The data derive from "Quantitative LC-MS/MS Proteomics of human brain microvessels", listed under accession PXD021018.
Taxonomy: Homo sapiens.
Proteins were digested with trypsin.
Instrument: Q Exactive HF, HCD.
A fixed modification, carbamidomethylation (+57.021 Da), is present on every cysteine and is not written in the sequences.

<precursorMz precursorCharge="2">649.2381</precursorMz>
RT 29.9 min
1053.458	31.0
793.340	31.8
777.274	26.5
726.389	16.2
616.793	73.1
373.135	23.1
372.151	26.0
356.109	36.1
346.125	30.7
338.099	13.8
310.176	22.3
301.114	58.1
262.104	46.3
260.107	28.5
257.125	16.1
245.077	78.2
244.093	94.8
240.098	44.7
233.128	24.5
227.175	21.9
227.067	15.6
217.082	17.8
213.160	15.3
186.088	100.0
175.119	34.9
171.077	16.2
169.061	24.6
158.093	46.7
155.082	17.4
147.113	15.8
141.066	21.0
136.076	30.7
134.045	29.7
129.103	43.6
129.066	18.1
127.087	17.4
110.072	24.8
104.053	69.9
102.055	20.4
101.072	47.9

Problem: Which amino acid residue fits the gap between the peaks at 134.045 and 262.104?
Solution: The residue mass of glutamine (Q) is 128.059, which matches the gap of 128.059.

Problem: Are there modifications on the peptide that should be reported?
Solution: No modifications to list.

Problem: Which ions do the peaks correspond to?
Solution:
m/z 134.045: y1
m/z 262.104: y2
m/z 186.088: b2
m/z 301.114: b3
m/z 777.274: b7
m/z 244.093: y2-H2O
m/z 245.077: y2-NH3
m/z 372.151: y3-H2O
m/z 373.135: y3-NH3
m/z 169.061: b2-NH3
m/z 158.093: a2
m/z 217.082: internal SE
m/z 257.125: internal QQ
m/z 260.107: internal MQ
m/z 346.125: internal SEE
m/z 101.072: Imm-Q
m/z 102.055: Imm-E
m/z 104.053: Imm-M

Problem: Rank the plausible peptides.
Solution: NADMSEEMQQD [99%]

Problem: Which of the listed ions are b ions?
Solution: b2, b3 and b7.

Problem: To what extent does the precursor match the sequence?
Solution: From the calculated m/z, 649.2372, an error of +1.4 ppm follows.

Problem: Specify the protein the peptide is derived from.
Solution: Dynein light chain 1, cytoplasmic (DYNLL1, P63167), residues 10 to 20.

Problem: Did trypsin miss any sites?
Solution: No missed sites.